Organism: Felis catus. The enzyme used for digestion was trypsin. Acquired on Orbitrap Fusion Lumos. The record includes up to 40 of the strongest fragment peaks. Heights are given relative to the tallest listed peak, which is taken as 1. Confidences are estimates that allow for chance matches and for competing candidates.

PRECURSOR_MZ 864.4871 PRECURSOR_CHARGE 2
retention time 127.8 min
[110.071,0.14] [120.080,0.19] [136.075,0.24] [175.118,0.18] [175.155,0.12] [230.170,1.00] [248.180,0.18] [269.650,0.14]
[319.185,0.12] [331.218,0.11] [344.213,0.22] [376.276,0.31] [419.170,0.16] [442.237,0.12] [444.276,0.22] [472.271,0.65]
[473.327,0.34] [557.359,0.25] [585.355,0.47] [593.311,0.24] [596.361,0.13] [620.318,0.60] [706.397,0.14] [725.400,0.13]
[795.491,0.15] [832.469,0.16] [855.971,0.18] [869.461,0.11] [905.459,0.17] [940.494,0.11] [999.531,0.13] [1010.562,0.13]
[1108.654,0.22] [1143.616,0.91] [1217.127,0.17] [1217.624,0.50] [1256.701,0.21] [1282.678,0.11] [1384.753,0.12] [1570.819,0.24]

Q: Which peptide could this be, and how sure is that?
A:
- [TMT6plex]-NQLPLVVDAIC[Carbamidomethyl]TR: 0.99

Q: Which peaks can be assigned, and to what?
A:
- 175.118: y1
- 230.170: tag ion
- 344.213: b1
- 419.170: y3-NH3
- 444.276: a2
- 472.271: b2
- 557.359: a3
- 585.355: b3
- 620.318: y5
- 795.491: b5
- 855.971: precursor-NH3^2
- 1108.654: b8
- 1143.616: y10
- 1256.701: y11
- 1384.753: y12